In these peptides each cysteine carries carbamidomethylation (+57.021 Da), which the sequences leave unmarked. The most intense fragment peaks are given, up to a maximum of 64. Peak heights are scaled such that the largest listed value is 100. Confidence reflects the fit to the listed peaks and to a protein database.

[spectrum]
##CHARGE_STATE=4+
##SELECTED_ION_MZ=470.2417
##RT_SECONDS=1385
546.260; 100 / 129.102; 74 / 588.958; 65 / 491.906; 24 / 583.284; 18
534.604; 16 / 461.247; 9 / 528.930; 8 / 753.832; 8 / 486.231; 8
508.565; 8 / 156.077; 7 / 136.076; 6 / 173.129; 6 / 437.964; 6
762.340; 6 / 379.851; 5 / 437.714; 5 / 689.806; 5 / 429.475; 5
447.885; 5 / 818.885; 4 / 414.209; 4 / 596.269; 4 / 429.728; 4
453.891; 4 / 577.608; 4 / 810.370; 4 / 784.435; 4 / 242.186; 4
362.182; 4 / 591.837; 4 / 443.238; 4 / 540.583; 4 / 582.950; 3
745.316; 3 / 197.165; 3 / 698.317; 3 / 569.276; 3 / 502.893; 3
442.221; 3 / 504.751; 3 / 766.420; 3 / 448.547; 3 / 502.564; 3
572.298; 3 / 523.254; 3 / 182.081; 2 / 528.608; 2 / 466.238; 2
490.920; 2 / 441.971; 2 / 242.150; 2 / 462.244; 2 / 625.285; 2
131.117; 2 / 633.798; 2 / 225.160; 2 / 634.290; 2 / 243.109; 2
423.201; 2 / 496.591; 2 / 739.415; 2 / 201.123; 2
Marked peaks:
182.081  y1
362.182  y5^2
504.751  y7^2
569.276  y8^2
379.851  y8^3
633.798  y9^2
698.317  y10^2
762.340  y11^2
508.565  y11^3
818.885  y12^2
546.260  y12^3
588.958  y13^3
441.971  y13^4
242.186  b2
625.285  y9-17^2
689.806  y10-17^2
753.832  y11-17^2
810.370  y12-17^2
225.160  b2-17
242.150  internal LQ
136.076  Y immonium
442.221  y13^4 iso1
Possible sequences:
#1 IKLQEEERERRDNY (0.99)
Precursor error: -0.8 ppm
Intensity explained: 47%
Backbone bonds with an ion: 9 of 13
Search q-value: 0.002
Specificity: one end was not made by the enzyme
Residues the ladder does not order: R8-E9, R10-N13

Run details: The sample was taken from Homo sapiens. Sample conditions: strain: HEK 293T; extract: chymotrypsin digest. The digestion used chymotrypsin. The peptide ions were fragmented by HCD; the mass spectrometer was Q Exactive.